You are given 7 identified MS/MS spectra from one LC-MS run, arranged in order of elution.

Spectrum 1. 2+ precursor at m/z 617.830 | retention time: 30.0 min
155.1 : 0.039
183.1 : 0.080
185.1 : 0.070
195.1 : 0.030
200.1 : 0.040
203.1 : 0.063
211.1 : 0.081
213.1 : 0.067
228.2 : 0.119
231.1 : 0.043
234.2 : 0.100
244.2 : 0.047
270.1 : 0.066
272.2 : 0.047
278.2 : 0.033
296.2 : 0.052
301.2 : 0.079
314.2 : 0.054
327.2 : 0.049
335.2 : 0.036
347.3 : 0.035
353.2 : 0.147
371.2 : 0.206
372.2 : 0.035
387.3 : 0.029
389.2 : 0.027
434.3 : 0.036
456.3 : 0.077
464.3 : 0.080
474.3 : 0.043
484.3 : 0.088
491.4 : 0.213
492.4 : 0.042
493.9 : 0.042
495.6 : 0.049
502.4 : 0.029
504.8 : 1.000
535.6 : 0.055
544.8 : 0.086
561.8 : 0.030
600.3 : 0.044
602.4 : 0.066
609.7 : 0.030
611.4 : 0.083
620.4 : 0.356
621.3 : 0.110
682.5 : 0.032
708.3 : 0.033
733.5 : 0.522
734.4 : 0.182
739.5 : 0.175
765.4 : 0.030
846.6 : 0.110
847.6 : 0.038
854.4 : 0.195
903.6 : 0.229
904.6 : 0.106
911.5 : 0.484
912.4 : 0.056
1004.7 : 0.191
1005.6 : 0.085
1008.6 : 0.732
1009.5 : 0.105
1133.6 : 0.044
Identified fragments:
* 234.2 = y2
* 347.3 = y3
* 434.3 = y4
* 491.4 = y5
* 620.4 = y6
* 733.5 = y7
* 846.6 = y8
* 903.6 = y9
* 1004.7 = y10
* 231.1 = b2
* 389.2 = b4
* 502.4 = b5
* 602.4 = y6-H2O
* 213.1 = b2-H2O
* 314.2 = b3-H2O
* 371.2 = b4-H2O
* 484.3 = b5-H2O
* 203.1 = a2
* 492.4 = y5+i
* 621.3 = y6+i
* 734.4 = y7+i
* 847.6 = y8+i
* 904.6 = y9+i
* 1005.6 = y10+i
Suggested sequence: ETTGLIEGSISK, probability 99%
Monoisotopic mass: 1233.6452 Da
Backbone bonds with an ion: 9 of 11
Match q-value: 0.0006
Order taken from the database: E1-T2, S11-K12

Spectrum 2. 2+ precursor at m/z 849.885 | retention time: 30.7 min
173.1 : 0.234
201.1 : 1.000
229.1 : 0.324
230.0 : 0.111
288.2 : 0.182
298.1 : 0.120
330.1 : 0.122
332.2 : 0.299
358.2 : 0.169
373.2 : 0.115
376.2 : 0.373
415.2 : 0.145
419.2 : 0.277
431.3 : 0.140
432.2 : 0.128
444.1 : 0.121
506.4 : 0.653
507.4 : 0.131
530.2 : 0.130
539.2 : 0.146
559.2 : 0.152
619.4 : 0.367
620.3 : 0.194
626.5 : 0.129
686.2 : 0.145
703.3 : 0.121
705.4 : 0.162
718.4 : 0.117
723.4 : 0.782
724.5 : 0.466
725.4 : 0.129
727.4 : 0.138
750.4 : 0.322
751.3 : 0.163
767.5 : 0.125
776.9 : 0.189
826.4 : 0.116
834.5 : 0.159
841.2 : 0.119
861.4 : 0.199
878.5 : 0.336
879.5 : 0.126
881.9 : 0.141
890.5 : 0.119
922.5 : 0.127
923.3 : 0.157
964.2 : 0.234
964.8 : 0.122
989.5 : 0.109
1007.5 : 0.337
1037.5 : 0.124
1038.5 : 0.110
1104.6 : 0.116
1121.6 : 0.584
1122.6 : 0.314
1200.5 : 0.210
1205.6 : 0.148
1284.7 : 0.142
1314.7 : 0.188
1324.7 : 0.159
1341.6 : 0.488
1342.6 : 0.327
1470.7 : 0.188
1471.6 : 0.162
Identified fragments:
* 332.2 = y3
* 419.2 = y4
* 506.4 = y5
* 619.4 = y6
* 750.4 = y7
* 376.2 = y7²⁺
* 878.5 = y8
* 1007.5 = y9
* 1121.6 = y10
* 1284.7 = y11
* 1341.6 = y12
* 1470.7 = y13
* 229.1 = b2
* 358.2 = b3
* 415.2 = b4
* 861.4 = y8-NH3
* 989.5 = y9-H2O
* 201.1 = a2
* 330.1 = a3
* 841.2 = parent-H2O²⁺
* 507.4 = y5+i
* 620.3 = y6+i
* 751.3 = y7+i
* 879.5 = y8+i
* 1122.6 = y10+i
* 1342.6 = y12+i
* 1471.6 = y13+i
Suggested sequence: DIEGYNEQMLSSGQK, probability 99%
Monoisotopic mass: 1697.7567 Da
Backbone bonds with an ion: 11 of 14
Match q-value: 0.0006
Order taken from the database: D1-I2, G13-K15

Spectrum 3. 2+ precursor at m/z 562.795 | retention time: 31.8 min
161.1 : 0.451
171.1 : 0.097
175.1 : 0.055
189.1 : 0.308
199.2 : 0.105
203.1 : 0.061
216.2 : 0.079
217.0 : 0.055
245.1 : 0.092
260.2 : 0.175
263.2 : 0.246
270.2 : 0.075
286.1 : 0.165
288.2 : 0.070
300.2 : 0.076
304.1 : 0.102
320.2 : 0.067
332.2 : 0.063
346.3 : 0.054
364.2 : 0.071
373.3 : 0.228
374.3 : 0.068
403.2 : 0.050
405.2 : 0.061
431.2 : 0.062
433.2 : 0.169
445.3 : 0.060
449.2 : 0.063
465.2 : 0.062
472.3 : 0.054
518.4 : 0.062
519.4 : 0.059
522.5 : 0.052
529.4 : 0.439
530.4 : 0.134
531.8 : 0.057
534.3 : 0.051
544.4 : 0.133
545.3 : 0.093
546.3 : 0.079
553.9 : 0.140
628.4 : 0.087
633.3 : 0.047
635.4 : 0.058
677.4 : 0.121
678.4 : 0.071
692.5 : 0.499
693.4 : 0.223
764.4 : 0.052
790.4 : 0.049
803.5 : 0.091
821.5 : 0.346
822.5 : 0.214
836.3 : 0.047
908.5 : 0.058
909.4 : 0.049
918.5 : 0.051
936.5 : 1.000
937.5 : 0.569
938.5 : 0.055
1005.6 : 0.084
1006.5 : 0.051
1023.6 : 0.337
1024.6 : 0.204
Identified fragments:
* 260.2 = y2
* 373.3 = y3
* 472.3 = y4
* 529.4 = y5
* 692.5 = y6
* 821.5 = y7
* 936.5 = y8
* 1023.6 = y9
* 189.1 = b2
* 304.1 = b3
* 433.2 = b4
* 803.5 = y7-H2O
* 918.5 = y8-H2O
* 1005.6 = y9-H2O
* 171.1 = b2-H2O
* 286.1 = b3-H2O
* 161.1 = a2
* 405.2 = a4
* 553.9 = parent-H2O²⁺
* 374.3 = y3+i
* 530.4 = y5+i
* 693.4 = y6+i
* 822.5 = y7+i
* 937.5 = y8+i
* 1024.6 = y9+i
Suggested sequence: TSDEYGVLIK, probability 99%
Monoisotopic mass: 1123.5761 Da
Backbone bonds with an ion: 8 of 9
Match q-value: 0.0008
Order taken from the database: I9-K10

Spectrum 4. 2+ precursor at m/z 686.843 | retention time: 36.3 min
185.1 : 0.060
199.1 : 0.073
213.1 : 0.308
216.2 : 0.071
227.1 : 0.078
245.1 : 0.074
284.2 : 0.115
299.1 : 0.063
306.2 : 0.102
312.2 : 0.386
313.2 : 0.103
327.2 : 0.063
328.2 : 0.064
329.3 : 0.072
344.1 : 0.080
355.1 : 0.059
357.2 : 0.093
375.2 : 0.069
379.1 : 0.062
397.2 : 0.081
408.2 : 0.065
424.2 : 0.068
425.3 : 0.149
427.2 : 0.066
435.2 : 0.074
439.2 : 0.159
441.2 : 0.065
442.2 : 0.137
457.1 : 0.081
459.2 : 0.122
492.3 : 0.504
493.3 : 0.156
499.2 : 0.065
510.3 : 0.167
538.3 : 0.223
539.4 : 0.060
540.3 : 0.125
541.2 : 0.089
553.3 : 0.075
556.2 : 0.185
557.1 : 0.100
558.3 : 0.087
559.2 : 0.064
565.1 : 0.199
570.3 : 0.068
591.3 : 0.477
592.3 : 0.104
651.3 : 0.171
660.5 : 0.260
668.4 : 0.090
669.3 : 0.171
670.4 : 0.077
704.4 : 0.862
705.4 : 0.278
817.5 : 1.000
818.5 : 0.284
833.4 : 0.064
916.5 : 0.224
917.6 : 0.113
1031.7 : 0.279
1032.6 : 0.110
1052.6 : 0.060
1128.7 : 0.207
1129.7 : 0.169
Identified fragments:
* 306.2 = y2
* 435.2 = y3
* 492.3 = y4
* 591.3 = y5
* 704.4 = y6
* 817.5 = y7
* 916.5 = y8
* 1031.7 = y9
* 1128.7 = y10
* 565.1 = y10²⁺
* 245.1 = b2
* 457.1 = b4
* 556.2 = b5
* 669.3 = b6
* 227.1 = b2-H2O
* 439.2 = b4-H2O
* 538.3 = b5-H2O
* 651.3 = b6-H2O
* 493.3 = y4+i
* 539.4 = b5-H2O+i
* 592.3 = y5+i
* 670.4 = b6+i
* 705.4 = y6+i
* 818.5 = y7+i
* 917.6 = y8+i
* 1032.6 = y9+i
* 1129.7 = y10+i
Suggested sequence: EDPDVILVGEMR, probability 99%
Monoisotopic mass: 1371.6704 Da
Backbone bonds with an ion: 9 of 11
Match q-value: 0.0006
Order taken from the database: E1-D2, M11-R12

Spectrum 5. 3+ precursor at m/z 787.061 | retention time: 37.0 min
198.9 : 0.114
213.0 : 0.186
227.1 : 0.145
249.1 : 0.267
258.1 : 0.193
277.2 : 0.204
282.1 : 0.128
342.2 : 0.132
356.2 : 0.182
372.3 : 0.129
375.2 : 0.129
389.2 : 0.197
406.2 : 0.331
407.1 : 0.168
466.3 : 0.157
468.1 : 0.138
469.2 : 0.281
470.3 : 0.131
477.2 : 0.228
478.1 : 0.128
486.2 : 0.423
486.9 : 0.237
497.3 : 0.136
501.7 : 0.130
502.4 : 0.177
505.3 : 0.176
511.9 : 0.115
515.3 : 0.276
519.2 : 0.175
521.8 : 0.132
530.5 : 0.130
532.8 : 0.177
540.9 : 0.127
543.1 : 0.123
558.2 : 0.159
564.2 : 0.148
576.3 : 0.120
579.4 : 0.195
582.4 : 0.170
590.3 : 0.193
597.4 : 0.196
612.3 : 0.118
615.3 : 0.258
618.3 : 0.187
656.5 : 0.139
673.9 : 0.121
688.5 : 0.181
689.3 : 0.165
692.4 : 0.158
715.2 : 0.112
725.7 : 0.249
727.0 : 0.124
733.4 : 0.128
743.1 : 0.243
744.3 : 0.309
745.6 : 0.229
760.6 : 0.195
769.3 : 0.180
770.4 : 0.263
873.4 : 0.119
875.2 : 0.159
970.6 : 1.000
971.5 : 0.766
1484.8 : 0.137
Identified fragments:
* 389.2 = y3
* 502.4 = y4
* 615.3 = y5
* 744.3 = y6
* 873.4 = y7
* 970.6 = y8
* 486.2 = y8²⁺
* 1484.8 = y13
* 743.1 = y13²⁺
* 277.2 = b2
* 406.2 = b3
* 505.3 = b4
* 618.3 = b5
* 258.1 = y2-NH3
* 597.4 = y5-H2O
* 249.1 = a2
* 971.5 = y8+i
Suggested sequence: YLEVLAADPDSSQPEEILNQK, probability 99%
Monoisotopic mass: 2358.1591 Da
Backbone bonds with an ion: 11 of 20
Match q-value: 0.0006
Order taken from the database: Y1-L2, A6-D8, P9-Q13, N19-K21

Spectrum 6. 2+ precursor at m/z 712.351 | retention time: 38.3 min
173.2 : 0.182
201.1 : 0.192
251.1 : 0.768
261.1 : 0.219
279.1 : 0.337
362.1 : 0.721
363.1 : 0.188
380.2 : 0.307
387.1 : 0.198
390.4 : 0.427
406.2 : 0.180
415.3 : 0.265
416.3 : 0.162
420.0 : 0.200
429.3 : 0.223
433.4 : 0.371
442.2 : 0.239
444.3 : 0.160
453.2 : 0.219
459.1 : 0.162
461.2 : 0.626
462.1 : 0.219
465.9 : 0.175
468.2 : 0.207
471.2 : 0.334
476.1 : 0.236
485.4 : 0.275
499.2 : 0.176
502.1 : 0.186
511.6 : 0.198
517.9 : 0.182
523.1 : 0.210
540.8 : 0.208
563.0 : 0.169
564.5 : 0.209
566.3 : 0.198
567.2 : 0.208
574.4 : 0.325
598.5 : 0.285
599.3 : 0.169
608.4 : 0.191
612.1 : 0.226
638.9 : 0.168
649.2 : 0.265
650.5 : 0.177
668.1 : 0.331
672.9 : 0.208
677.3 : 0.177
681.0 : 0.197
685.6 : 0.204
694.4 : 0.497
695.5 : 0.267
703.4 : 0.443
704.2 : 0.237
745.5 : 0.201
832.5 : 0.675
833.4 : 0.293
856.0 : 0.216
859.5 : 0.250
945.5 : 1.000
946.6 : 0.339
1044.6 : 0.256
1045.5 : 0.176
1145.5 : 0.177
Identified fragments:
* 390.4 = y3
* 574.4 = y5
* 832.5 = y7
* 945.5 = y8
* 1044.6 = y9
* 523.1 = y9²⁺
* 279.1 = b2
* 380.2 = b3
* 444.3 = y4-NH3
* 261.1 = b2-H2O
* 362.1 = b3-H2O
* 251.1 = a2
* 461.2 = y4 or b4-H2O
* 363.1 = b3-H2O+i
* 833.4 = y7+i
* 946.6 = y8+i
* 1045.5 = y9+i
Suggested sequence: DYTVLEELANEK, probability 99%
Monoisotopic mass: 1422.6878 Da
Backbone bonds with an ion: 6 of 11
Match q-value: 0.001
Order taken from the database: D1-Y2, L8-A9, N10-K12

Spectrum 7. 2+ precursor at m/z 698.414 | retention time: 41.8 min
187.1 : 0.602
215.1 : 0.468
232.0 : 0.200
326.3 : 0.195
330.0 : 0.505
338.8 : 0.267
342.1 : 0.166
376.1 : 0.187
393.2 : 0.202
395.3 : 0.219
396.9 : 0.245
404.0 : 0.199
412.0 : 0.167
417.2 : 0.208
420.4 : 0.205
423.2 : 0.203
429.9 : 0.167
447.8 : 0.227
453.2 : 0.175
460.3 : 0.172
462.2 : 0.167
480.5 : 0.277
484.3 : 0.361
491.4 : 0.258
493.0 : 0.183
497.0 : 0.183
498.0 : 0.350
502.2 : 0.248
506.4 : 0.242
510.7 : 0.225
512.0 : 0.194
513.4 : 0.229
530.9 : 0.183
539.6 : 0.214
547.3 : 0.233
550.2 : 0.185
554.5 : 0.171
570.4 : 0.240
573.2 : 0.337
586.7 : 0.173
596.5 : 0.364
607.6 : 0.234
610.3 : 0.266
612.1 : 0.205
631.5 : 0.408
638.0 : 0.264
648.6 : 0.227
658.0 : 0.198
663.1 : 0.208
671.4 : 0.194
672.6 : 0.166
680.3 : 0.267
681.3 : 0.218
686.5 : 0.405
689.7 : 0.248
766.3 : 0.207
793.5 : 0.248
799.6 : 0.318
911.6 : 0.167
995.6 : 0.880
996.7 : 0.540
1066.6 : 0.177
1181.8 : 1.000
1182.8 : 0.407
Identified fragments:
* 232.0 = y2
* 460.3 = y4
* 573.2 = y5
* 686.5 = y6
* 799.6 = y7
* 995.6 = y9
* 1066.6 = y10
* 1181.8 = y11
* 215.1 = b2
* 330.0 = b3
* 187.1 = a2
* 498.0 = b5 or y9²⁺
* 689.7 = parent-H2O²⁺
* 996.7 = y9+i
* 1182.8 = y11+i
Suggested sequence: TIDAPVILIIDGR, probability 99%
Monoisotopic mass: 1394.8133 Da
Backbone bonds with an ion: 8 of 12
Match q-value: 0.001
Order taken from the database: T1-I2, P5-V6, I10-D11, G12-R13

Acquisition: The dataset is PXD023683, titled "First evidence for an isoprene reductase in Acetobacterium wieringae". Experimental condition: organism: enrichment culture (Acetobacterium wieringae and Comamonas sp.); material: cells; medium: H2/bicarbonate minimal medium; treatment: isoprene; time: 10 days. The proteins had been digested by trypsin. Spectra from Orbitrap Fusion Lumos, fragmentation method HCD. Fragment m/z values are accurate only to about 0.5.